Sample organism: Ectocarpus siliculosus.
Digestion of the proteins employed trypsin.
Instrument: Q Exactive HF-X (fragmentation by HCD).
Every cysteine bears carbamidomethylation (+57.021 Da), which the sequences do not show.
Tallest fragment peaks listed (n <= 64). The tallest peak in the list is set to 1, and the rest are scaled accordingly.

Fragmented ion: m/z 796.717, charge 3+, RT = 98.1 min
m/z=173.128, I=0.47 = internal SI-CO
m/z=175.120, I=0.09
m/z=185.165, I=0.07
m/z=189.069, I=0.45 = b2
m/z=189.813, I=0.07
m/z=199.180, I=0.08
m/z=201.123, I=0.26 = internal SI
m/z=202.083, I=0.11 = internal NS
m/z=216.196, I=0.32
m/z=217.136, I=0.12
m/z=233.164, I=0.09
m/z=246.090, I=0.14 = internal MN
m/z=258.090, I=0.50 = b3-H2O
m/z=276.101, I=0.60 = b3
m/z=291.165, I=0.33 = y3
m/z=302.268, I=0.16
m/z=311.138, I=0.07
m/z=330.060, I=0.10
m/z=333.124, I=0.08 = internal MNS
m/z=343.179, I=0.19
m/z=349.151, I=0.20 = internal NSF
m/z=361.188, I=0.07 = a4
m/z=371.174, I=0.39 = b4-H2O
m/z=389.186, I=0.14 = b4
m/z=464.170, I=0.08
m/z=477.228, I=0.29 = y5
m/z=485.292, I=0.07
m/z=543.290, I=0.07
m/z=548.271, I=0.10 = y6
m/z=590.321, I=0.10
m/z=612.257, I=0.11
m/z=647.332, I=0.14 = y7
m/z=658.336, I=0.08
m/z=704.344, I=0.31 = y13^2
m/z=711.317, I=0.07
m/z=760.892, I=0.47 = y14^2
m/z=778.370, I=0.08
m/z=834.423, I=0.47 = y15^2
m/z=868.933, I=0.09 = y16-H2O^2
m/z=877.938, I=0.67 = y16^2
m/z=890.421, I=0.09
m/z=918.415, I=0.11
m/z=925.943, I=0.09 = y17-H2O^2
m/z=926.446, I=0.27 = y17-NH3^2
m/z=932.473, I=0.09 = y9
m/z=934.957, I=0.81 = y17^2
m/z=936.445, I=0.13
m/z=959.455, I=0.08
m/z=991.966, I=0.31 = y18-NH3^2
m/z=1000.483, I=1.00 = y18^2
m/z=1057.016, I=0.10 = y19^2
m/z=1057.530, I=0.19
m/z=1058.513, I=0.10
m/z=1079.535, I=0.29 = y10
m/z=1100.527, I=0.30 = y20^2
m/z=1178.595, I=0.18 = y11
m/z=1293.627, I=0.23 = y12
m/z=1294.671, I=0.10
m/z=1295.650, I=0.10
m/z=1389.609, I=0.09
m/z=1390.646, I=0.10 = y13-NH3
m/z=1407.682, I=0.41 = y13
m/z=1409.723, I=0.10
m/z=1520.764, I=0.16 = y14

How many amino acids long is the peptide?
It contains 22 residues.

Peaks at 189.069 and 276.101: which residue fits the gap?
Peak-to-peak difference 87.032; matches serine (S), residue mass 87.032.

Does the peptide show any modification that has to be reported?
No.

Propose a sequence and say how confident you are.
1) GMSIMNSFINDVFERVAGESGK [confident]

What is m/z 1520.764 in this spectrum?
It is y14 at m/z 1520.764: the last 14 residues (INDVFERVAGESGK), charge 1+.

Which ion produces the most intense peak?
The ion y18^2 accounts for m/z 1000.483: the last 18 residues (MNSFINDVFERVAGESGK), charge 2+.